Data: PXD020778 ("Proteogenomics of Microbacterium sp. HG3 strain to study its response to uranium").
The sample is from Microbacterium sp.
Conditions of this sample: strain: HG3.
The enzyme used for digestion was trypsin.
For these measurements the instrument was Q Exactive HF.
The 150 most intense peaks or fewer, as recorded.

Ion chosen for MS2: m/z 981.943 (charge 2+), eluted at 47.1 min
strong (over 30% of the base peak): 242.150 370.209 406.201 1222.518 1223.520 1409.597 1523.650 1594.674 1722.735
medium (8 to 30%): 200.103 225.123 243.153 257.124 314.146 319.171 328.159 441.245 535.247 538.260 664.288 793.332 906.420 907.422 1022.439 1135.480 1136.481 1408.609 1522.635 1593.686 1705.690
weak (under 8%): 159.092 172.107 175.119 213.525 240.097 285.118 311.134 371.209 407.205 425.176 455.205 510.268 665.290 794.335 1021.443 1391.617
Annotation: Imm-W (159.092); int. QA-CO (172.107); y1 (175.119); int. QA (200.103); b2-NH3 (225.123); b2 (242.150); b2 isotope (243.153); int. QQ (257.124); int. QAN (314.146); y3 (319.171); int. QQA (328.159); b3 (370.209); b3 isotope (371.209); y4 (406.201); y4 isotope (407.205); b4 (441.245); y5 (535.247); b5-NH3 (538.260); y6 (664.288); y6 isotope (665.290); y7 (793.332); y7 isotope (794.335); y8 (906.420); y8 isotope (907.422); y9 (1021.443); y10 (1135.480); y11 (1222.518); y12 (1408.609); y13 (1522.635); y14 (1593.686)
Candidate: IQQANWSNDLEEESGSR
How sure: 99%
PTMs: none | Elemental formula: C80H123N25O33 | Calculated mass: 1961.8715 Da | Intensity explained: 59% | Backbone bonds with an ion: 14 of 16 | Observed mass: 1961.871 Da